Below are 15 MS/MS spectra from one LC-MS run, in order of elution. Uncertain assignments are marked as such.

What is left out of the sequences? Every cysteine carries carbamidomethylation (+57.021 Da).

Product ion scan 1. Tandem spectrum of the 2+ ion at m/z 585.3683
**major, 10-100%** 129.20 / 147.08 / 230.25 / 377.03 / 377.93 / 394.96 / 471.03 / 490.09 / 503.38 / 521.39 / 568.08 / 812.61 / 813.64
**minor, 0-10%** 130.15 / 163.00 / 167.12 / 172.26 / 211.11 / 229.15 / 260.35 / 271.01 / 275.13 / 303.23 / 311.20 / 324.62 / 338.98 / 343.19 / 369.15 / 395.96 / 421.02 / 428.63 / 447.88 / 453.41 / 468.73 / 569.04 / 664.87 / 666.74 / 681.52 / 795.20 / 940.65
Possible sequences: unknown

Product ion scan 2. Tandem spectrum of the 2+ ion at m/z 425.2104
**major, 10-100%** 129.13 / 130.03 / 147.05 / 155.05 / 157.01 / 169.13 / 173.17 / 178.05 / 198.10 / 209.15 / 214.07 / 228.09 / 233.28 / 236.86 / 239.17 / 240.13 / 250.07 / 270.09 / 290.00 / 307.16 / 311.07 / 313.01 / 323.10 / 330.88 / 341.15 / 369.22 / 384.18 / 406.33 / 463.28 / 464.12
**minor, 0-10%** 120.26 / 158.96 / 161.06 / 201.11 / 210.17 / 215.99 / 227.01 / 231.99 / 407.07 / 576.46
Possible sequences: no confident match

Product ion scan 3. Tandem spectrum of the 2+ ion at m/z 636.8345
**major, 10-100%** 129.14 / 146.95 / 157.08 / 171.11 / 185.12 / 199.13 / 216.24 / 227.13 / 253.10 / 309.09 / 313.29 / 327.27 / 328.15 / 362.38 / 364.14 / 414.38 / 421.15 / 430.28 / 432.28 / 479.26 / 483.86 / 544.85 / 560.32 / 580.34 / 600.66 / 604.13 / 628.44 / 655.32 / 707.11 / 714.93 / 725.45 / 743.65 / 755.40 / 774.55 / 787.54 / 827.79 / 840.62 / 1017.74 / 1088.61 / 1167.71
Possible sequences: {"ALANEDVKGPMK": "fairly high, 95%"}
Assignments:
| m/z | ion |
|---|---|
| 146.95 | y1+ |
| 432.28 | y4+ |
| 560.32 | y5+ |
| 774.55 | y7+ |
| 1017.74 | y9+ |
| 1088.61 | y10+ |
| 544.85 | y10++ |
| 185.12 | b2+ |
| 421.15 | b8++ |
| 129.14 | y1-H2O+ |
| 414.38 | y4-H2O+ |
| 157.08 | a2+ |

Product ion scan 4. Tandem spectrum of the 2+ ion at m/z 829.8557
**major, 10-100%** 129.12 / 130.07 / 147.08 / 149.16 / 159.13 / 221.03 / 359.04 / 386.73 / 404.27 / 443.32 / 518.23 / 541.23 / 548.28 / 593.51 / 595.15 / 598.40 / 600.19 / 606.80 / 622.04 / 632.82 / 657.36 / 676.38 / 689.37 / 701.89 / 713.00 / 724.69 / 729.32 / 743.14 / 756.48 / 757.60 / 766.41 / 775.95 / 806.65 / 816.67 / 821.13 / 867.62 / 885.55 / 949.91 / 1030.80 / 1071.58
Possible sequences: {"GADDDNWEGTGHGTVK": "high, 99%"}
Assignments:
| m/z | ion |
|---|---|
| 147.08 | y1+ |
| 404.27 | y4+ |
| 541.23 | y5+ |
| 598.40 | y6+ |
| 756.48 | y8+ |
| 885.55 | y9+ |
| 443.32 | y9++ |
| 1071.58 | y10+ |
| 593.51 | y11++ |
| 129.12 | b2+ |
| 359.04 | b4+ |
| 130.07 | y1-NH3+ |
| 821.13 | parent-H2O++ |
| 159.13 | W immonium |
| 757.60 | y8+ isotope |

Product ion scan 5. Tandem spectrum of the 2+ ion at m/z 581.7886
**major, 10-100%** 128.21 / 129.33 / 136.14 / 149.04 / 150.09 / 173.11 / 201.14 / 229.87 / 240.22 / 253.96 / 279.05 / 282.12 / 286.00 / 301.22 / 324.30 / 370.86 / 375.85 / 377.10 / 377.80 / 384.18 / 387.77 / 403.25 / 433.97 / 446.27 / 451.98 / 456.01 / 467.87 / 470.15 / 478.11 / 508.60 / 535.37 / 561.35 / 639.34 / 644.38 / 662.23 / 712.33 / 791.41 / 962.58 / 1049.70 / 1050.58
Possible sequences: {"LSGNETDSIAR": "high, 98%"}
Assignments:
| m/z | ion |
|---|---|
| 446.27 | y4+ |
| 561.35 | y5+ |
| 662.23 | y6+ |
| 791.41 | y7+ |
| 962.58 | y9+ |
| 1049.70 | y10+ |
| 201.14 | b2+ |
| 644.38 | y6-H2O+ |
| 240.22 | b3-H2O+ |
| 173.11 | a2+ |
| 1050.58 | y10+ isotope |

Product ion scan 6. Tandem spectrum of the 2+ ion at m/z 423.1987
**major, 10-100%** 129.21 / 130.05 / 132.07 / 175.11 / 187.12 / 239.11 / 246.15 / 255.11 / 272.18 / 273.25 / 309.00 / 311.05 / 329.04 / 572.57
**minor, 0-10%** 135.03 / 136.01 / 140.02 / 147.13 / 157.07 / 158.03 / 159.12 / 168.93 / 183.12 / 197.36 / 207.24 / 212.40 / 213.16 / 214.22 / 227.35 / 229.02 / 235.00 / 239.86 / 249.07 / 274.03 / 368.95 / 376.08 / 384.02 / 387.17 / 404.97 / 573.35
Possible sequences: {"SWGAGDPR": "low, 40%"}
Assignments:
| m/z | ion |
|---|---|
| 175.11 | y1+ |
| 272.18 | y2+ |
| 387.17 | y3+ |
| 157.07 | y1-H2O+ |
| 255.11 | y2-NH3+ |
| 246.15 | a2+ |
| 159.12 | W immonium |

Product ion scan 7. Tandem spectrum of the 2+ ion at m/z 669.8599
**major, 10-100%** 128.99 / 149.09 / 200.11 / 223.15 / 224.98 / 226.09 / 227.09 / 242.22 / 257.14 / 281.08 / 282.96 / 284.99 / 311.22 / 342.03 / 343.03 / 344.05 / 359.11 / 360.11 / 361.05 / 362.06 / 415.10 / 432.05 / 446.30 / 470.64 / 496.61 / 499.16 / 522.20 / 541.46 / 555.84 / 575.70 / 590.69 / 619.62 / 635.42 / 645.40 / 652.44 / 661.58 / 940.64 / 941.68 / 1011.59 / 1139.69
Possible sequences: {"AQGAAPGAVVASPSR": "fairly high, 95%"}
Assignments:
| m/z | ion |
|---|---|
| 359.11 | y3+ |
| 446.30 | y4+ |
| 940.64 | y10+ |
| 1011.59 | y11+ |
| 1139.69 | y13+ |
| 200.11 | b2+ |
| 257.14 | b3+ |
| 499.16 | y5-H2O+ |
| 311.22 | b4-NH3+ |
| 941.68 | y10+ isotope |

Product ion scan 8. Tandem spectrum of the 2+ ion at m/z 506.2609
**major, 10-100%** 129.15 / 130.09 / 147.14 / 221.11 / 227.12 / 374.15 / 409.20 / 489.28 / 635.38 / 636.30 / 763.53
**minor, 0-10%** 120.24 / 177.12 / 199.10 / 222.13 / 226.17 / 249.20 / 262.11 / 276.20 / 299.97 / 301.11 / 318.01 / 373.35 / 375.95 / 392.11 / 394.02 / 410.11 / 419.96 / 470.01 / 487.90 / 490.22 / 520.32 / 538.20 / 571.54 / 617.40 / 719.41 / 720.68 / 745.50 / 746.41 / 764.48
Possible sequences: {"TFKPEFDK": "high, 98%"}
Assignments:
| m/z | ion |
|---|---|
| 147.14 | y1+ |
| 262.11 | y2+ |
| 409.20 | y3+ |
| 538.20 | y4+ |
| 635.38 | y5+ |
| 763.53 | y6+ |
| 249.20 | b2+ |
| 129.15 | y1-H2O+ |
| 392.11 | y3-NH3+ |
| 520.32 | y4-H2O+ |
| 617.40 | y5-H2O+ |
| 221.11 | a2+ |
| 410.11 | y3+ isotope |
| 636.30 | y5+ isotope |
| 764.48 | y6+ isotope |

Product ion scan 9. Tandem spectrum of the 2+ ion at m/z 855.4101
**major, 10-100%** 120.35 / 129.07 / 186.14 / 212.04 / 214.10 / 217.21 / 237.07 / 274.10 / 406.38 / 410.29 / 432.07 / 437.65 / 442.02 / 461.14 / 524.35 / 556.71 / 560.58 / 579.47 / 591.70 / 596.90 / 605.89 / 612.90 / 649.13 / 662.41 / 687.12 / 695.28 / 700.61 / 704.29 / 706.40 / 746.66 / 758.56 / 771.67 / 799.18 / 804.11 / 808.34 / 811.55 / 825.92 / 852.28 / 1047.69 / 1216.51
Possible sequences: {"NVGAKPSTEYPASGNFA": "very low, 35%"}
Assignments:
| m/z | ion |
|---|---|
| 237.07 | y2+ |
| 214.10 | b2+ |
| 1047.69 | b10+ |
| 524.35 | b10++ |
| 186.14 | a2+ |
| 120.35 | F immonium |

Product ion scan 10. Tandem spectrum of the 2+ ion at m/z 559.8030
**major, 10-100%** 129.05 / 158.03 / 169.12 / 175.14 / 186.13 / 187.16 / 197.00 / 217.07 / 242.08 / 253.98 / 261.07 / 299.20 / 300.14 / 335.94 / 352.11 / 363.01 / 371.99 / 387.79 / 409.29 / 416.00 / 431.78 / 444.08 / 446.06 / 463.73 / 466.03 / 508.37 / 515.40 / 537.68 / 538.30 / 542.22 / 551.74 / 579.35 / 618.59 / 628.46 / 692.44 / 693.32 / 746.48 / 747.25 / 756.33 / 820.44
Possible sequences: {"ANLQLAVM[Oxidation]SR": "high, 99%"}
Assignments:
| m/z | ion |
|---|---|
| 175.14 | y1+ |
| 508.37 | y4+ |
| 579.35 | y5+ |
| 692.44 | y6+ |
| 820.44 | y7+ |
| 186.13 | b2+ |
| 299.20 | b3+ |
| 169.12 | b2-NH3+ |
| 158.03 | a2+ or y1-NH3+ |
| 409.29 | y3+ or b4-H2O+ |
| 551.74 | parent-NH3++ |
| 693.32 | y6+ isotope |

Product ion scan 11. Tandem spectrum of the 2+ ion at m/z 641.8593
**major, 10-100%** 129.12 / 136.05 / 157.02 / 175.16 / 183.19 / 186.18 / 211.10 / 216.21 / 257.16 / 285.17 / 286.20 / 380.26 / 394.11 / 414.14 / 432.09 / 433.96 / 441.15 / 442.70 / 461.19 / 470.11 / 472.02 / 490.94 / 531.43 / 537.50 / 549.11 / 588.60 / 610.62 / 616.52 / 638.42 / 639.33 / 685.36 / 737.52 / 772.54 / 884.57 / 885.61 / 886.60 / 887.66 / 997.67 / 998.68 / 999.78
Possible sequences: {"GEPLNGVQVITR": "fairly high, 95%"}
Assignments:
| m/z | ion |
|---|---|
| 175.16 | y1+ |
| 616.52 | y5+ |
| 772.54 | y7+ |
| 886.60 | y8+ |
| 549.11 | y10++ |
| 887.66 | y8+ isotope |

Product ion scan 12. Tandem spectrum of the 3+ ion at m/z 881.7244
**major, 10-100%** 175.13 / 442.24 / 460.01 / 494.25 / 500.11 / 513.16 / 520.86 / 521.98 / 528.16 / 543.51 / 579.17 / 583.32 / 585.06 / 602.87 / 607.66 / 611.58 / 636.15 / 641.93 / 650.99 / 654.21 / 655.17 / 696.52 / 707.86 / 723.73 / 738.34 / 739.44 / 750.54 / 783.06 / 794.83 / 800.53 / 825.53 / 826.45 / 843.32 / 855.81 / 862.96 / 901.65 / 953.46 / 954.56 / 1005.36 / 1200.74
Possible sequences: {"SSDSTPSTGNAPNVEFVQSCGATSSR": "fairly high, 90%"}
Assignments:
| m/z | ion |
|---|---|
| 738.34 | y7+ |
| 825.53 | y8+ |
| 953.46 | y9+ |
| 855.81 | y16++ |
| 1005.36 | b11+ |
| 175.13 | y1+ or b2+ |
| 826.45 | y8+ isotope |

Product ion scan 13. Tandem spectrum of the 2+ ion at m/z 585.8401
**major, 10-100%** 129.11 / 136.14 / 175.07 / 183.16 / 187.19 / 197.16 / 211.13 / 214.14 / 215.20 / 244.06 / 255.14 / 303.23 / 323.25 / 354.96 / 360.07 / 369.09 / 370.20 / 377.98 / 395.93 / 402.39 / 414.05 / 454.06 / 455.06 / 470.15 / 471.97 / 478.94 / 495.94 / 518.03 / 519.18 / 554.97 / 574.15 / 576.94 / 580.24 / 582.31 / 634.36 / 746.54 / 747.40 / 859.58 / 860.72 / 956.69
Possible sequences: {"TLPISGLSPSAK": "medium, 80%"}
Assignments:
| m/z | ion |
|---|---|
| 402.39 | y4+ |
| 746.54 | y8+ |
| 859.58 | y9+ |
| 956.69 | y10+ |
| 478.94 | y10++ |
| 215.20 | b2+ |
| 129.11 | y1-H2O+ |
| 197.16 | b2-H2O+ |
| 187.19 | a2+ |
| 576.94 | parent-H2O++ |
| 747.40 | y8+ isotope |

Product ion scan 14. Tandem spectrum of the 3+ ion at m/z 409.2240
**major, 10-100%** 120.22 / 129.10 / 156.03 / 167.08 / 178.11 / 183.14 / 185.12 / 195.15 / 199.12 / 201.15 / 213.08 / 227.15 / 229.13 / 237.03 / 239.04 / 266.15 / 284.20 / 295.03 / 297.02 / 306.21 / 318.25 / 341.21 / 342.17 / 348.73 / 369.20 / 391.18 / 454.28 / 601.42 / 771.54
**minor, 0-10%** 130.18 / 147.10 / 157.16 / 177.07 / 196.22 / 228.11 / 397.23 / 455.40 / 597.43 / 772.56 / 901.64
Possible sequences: {"IDPEGLFIGHK": "high, 98%"}
Assignments:
| m/z | ion |
|---|---|
| 147.10 | y1+ |
| 284.20 | y2+ |
| 341.21 | y3+ |
| 454.28 | y4+ |
| 601.42 | y5+ |
| 239.04 | y6+++ |
| 771.54 | y7+ |
| 229.13 | b2+ |
| 129.10 | y1-H2O+ |
| 266.15 | y2-H2O+ |
| 201.15 | a2+ |
| 597.43 | a6+ |
| 120.22 | F immonium |

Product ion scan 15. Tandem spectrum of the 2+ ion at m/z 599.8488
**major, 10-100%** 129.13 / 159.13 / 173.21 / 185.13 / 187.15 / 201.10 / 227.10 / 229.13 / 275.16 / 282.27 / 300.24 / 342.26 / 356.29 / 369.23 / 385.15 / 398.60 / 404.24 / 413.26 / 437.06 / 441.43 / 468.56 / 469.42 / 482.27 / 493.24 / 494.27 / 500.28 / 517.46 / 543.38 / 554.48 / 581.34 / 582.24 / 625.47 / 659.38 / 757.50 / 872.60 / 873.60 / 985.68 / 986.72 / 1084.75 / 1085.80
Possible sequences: {"DPATGTIRLVR": "very low, 25%"}
Assignments:
| m/z | ion |
|---|---|
| 543.38 | y4+ |
| 757.50 | y6+ |
| 385.15 | b4+ |
| 369.23 | y3-H2O+ |
| 185.13 | a2+ |

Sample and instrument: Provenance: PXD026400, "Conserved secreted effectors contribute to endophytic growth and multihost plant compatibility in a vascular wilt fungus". The sample material stems from Fusarium oxysporum f. sp. lycopersici 4287. Sample conditions: strain: 4287; extract: secreted proteins, 3 kDa cutoff concentrate, in-gel trypsin digest. Digestion was done with trypsin. The instrument was LTQ Orbitrap Elite. The fragment scans are low resolution (about ±0.5 m/z).